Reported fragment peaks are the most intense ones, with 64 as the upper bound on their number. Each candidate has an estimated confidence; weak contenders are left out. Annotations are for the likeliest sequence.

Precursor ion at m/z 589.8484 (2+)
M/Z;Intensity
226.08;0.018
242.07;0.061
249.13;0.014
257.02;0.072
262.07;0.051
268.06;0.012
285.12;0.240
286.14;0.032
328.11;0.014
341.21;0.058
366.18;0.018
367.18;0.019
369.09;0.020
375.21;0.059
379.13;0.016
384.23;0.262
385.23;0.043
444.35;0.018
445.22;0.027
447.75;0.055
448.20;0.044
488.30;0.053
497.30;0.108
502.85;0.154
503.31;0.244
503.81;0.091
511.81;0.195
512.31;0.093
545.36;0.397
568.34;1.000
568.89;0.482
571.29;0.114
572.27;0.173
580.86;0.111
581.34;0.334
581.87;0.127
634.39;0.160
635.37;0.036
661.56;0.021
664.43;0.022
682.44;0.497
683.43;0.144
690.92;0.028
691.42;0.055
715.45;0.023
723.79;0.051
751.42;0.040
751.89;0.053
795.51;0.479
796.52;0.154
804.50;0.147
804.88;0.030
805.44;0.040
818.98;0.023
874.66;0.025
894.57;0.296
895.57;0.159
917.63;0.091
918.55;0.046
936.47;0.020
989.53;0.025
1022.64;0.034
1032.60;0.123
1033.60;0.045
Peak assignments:
262.07 → y2 +DK
375.21 → y3 +L
488.30 → y4 +L
545.36 → y5 +G
682.44 → y6 +H
795.51 → y7 +I
894.57 → y8 +V
1022.64 → y9 +Q
511.81 → y9++
285.12 → b2 +[+43.0058]-IQ
384.23 → b3 +V
497.30 → b4 +I
634.39 → b5 +H
691.42 → b6 +G
804.50 → b7 +L
917.63 → b8 +L
1032.60 → b9 +D
664.43 → y6-H2O
502.85 → y9-H2O++
367.18 → b3-NH3
581.34 → p-H2O++
385.23 → b3 isotope
635.37 → b5 isotope
683.43 → y6 isotope
796.52 → y7 isotope
895.57 → y8 isotope
918.55 → b8 isotope
1033.60 → b9 isotope
Putative peptide: [+43.0058]-IQVIHGLLDK
Match probability: 85%
Other possibilities: none of these (15%)
Modified residues: carbamylation on the N-terminus | Formula: C53H91N15O15 | Mass error: +0.3 ppm | Backbone bonds with an ion: 9 of 9

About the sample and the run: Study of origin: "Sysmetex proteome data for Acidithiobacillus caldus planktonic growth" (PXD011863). The analysed material came from Acidithiobacillus caldus. Experimental condition: material: planktonic cells. Proteins were cut into peptides with trypsin. The spectra were recorded on LTQ Orbitrap Elite. MS2 resolution: low (0.5 m/z tolerance).